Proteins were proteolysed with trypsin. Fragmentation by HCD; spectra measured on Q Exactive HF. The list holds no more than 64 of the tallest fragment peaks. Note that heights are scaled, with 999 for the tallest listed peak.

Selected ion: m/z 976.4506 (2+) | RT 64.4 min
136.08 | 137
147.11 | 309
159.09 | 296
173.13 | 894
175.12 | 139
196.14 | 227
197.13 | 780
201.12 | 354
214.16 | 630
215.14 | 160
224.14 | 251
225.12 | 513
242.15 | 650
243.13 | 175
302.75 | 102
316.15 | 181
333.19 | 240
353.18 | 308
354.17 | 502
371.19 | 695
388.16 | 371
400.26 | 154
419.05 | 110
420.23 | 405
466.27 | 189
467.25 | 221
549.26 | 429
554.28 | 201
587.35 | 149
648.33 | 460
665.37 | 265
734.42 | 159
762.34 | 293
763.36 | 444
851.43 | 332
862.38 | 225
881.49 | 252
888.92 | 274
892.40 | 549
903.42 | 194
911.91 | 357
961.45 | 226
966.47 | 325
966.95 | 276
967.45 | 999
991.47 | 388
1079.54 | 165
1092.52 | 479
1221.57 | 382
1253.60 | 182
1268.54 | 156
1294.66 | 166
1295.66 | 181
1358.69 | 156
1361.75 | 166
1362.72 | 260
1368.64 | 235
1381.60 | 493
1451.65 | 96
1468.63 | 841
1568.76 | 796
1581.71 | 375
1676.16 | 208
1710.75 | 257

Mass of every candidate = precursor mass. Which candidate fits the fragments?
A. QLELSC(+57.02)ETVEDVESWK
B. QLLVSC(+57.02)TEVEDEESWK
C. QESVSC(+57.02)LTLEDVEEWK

The answer is A.

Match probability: 99%
Assigned peaks: 147.11 -> y1 | 333.19 -> y2 | 420.23 -> y3 | 549.26 -> y4 | 648.33 -> y5 | 763.36 -> y6 | 892.40 -> y7 | 991.47 -> y8 | 1092.52 -> y9 | 1221.57 -> y10 | 1381.60 -> y11 | 1468.63 -> y12 | 1581.71 -> y13 | 1710.75 -> y14 | 242.15 -> b2 | 371.19 -> b3 | 903.42 -> y15-H2O²⁺ | 224.14 -> b2-H2O | 225.12 -> b2-NH3 | 353.18 -> b3-H2O | 354.17 -> b3-NH3 | 466.27 -> b4-H2O | 467.25 -> b4-NH3 | 554.28 -> b5-NH3 | 214.16 -> a2 | 967.45 -> precursor-H2O²⁺ | 173.13 -> int. LS-CO | 201.12 -> int. LS | 215.14 -> int. LE-CO | 243.13 -> int. LE | 316.15 -> int. VES | 159.09 -> imm. W